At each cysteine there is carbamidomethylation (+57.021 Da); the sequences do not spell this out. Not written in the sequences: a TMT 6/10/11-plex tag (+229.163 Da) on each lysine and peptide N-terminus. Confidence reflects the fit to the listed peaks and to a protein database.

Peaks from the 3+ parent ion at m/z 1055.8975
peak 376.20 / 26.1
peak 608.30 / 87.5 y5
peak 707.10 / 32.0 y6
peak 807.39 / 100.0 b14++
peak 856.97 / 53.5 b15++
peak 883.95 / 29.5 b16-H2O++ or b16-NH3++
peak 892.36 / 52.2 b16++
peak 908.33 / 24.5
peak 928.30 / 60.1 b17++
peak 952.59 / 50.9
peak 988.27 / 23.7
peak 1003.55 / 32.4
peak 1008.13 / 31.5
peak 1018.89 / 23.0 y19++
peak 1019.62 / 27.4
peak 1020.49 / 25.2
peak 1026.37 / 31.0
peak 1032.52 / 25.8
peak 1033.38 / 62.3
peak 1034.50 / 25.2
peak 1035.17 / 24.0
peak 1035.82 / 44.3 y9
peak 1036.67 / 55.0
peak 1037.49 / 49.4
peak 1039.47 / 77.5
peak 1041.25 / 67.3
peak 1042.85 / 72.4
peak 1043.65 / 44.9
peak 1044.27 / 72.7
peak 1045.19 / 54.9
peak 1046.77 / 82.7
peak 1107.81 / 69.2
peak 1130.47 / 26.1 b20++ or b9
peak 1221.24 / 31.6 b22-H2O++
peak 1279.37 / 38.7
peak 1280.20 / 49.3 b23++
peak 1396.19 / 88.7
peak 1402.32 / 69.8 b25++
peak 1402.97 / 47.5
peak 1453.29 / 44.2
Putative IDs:
- VATLTSQLSANANLVAAFEQSLVNMTSR (0.60)
- anything else (0.40)
Precursor neutral mass: 3164.671 Da

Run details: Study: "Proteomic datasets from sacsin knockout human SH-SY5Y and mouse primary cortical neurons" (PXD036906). The sample was obtained from Mus musculus. Digestion was done with trypsin. Fragmentation by CID. MS2 resolution: low (0.5 m/z tolerance).